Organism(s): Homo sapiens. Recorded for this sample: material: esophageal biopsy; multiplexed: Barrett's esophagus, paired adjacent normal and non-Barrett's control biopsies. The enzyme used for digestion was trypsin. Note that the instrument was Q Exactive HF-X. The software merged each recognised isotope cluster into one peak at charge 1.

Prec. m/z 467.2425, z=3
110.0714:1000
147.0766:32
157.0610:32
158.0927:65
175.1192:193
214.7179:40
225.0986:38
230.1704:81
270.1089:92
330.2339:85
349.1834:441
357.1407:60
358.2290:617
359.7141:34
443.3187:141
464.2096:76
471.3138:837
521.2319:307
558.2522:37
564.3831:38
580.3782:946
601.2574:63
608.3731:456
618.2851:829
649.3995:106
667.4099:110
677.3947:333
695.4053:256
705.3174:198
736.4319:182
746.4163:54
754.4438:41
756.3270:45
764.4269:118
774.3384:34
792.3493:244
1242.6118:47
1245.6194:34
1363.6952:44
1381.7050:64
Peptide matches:
1. (+229.16)-QLHSSPGN(+0.98)SSR | firm
Mods: a TMT 6/10/11-plex tag on the N-terminus and deamidation on N8 | Calculated mass: 1398.7054 Da | Mass error: +0.2 ppm | Cleavages seen: 9 of 10 | Organism: Homo sapiens | Residues the ladder does not order: none
Annotation:
immonium H	110.0714
y1-NH3	158.0927
y1	175.1192
internal-HS	225.0986
cleaved tag	230.1704
internal-PGN(+0.98)	270.1089
a1	330.2339
y3	349.1834
internal-SPGN(+0.98)	357.1407
b1	358.2290
a2	443.3187
y4	464.2096
b2	471.3138
y5	521.2319
a3	580.3782
y6-NH3	601.2574
b3	608.3731
y6	618.2851
a4	667.4099
b4-H2O	677.3947
b4	695.4053
y7	705.3174
b5-H2O	764.4269
y8-H2O	774.3384
y8	792.3493